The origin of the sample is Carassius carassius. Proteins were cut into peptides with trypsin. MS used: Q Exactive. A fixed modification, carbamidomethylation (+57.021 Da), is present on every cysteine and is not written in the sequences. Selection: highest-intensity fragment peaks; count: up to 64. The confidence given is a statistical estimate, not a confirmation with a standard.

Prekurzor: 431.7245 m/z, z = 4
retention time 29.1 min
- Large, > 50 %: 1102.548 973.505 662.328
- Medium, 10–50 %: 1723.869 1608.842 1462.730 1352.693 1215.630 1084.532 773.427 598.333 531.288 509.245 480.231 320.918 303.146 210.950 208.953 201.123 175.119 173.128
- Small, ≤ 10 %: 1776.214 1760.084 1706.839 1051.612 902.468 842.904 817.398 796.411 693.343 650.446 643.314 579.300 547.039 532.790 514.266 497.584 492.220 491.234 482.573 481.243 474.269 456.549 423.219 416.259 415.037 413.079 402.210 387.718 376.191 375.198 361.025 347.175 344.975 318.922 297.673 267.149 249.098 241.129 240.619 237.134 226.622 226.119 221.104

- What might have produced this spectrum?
  DKQHLEAELERAER (99%)

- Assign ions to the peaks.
  175.119: y1+; 226.119: b2-H2O+; 375.198: y3+; 376.191: b6++; 491.234: b4-H2O+; 492.220: b4-NH3+; 509.245: b4+; 643.314: y5-NH3+; 773.427: y6+; 796.411: y13-NH3++; 902.468: y7+; 973.505: y8+; 1084.532: y9-H2O+; 1102.548: y9+; 1215.630: y10+; 1352.693: y11+; 1462.730: y12-H2O+; 1608.842: y13+; 1723.869: p+

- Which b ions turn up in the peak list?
  b4 and b6.

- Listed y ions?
  y1, y3, y6, y7, y8, y9, y10, y11 and y13.